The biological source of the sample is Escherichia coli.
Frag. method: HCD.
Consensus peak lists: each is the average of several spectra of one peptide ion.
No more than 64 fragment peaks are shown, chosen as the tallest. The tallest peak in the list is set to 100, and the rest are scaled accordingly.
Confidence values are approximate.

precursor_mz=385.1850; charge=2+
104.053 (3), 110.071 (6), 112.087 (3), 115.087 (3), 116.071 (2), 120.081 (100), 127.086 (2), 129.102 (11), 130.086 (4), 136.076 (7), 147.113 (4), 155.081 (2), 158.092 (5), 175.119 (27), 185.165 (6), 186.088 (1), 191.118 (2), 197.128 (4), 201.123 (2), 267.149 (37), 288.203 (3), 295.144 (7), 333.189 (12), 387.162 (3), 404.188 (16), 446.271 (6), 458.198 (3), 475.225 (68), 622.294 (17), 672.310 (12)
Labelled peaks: 175.119: y1 +R | 404.188: y4 +GGD | 475.225: y5 +A | 622.294: y6 +F | 295.144: b2 +FF | 158.092: y1-17 | 387.162: y4-17 | 458.198: y5-17 | 267.149: a2 | 186.088: AGG internal | 112.087: R-17 immonium | 120.081: F immonium
Candidate sequences:
1) FFAGGDR (99%)
Modifications: none
Monoisotopic mass: 768.3555 Da
Bond coverage: 4 of 6
Order not shown by the fragments: G4-D6